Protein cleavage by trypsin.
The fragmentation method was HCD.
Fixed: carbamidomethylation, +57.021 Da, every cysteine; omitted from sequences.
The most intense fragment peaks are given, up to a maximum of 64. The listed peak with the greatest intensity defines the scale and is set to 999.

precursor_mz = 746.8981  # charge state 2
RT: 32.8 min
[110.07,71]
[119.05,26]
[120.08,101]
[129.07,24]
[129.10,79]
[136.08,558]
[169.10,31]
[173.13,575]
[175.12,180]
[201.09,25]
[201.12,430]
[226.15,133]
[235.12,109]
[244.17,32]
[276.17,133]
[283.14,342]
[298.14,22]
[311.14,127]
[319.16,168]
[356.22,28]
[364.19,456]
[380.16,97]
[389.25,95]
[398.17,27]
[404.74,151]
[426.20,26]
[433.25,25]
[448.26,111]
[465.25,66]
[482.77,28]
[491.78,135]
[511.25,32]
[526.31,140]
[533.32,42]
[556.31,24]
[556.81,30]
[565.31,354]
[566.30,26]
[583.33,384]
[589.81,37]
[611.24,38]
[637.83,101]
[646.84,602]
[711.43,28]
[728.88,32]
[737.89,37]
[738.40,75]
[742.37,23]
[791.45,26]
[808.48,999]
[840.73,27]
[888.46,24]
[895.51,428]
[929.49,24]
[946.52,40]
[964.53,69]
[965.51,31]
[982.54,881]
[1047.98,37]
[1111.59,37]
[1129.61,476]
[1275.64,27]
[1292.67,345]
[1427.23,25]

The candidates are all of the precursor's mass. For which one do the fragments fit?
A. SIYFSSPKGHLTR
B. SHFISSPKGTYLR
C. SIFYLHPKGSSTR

A: SIYFSSPKGHLTR. Ion types: b and y; matched: 20 for A, 1 for B and 8 for C.

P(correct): 99%
Peak annotations:
808.48  y7
982.54  y9
646.84  y11++
173.13  a2
136.08  Y immonium
1129.61  y10
364.19  b3
201.12  b2
895.51  y8
583.33  y5
565.31  y10++
1292.67  y11
283.14  int. YF-CO
175.12  y1
404.74  y7++
526.31  y4
491.78  y9++
226.15  int. PK
276.17  y2
311.14  int. YF
448.26  y8++
120.08  F immonium
637.83  y11-H2O++
380.16  int. YFS-H2O
389.25  y3
110.07  H immonium
964.53  y9-H2O
533.32  int. PKGHL
737.89  prec-H2O++
1111.59  y10-H2O
511.25  b4
965.51  y9-NH3
556.81  y10-H2O++ isotope
482.77  y9-H2O++
356.22  y6++
711.43  y6
398.17  int. YFS
1275.64  y11-NH3
566.30  y5-NH3
791.45  y7-NH3
556.31  y10-H2O++